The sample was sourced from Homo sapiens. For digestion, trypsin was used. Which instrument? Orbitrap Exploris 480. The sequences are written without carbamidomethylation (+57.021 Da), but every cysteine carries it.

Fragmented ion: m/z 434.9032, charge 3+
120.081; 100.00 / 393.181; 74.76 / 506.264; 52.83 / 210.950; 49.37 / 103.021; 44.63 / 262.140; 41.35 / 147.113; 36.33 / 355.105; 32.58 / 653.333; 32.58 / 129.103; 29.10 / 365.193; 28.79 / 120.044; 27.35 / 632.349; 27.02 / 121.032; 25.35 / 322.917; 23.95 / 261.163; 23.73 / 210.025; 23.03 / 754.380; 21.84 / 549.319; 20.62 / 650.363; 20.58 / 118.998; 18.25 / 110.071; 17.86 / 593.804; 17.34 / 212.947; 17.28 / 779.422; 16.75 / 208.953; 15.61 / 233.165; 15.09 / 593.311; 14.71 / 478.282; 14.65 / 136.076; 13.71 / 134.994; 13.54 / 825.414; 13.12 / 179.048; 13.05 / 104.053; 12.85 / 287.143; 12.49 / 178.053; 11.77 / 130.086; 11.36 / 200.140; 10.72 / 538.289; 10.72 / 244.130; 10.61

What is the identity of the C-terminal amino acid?
K (lysine).

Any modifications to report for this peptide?
No, there is none to report.

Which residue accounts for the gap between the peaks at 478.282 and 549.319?
The distance between the peaks is 71.037, which fits the residue mass of alanine (A), 71.037.

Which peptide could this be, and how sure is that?
VQHLATFIMDK (confidence 99%)

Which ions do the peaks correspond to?
ion	m/z
immonium M	104.053
immonium H	110.071
immonium F	120.081
y1-H2O	129.103
y1-NH3	130.086
y1	147.113
a2	200.140
y2-H2O	244.130
y2	262.140
b3	365.193
y3	393.181
b4	478.282
y4	506.264
y9²⁺	538.289
b5	549.319
y10-H2O²⁺	593.311
y10-NH3²⁺	593.804
b6-H2O	632.349
b6	650.363
y5	653.333
y6	754.380
b7-H2O	779.422
y7	825.414

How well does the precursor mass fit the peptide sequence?
Calc. m/z 434.9007, error +5.8 ppm.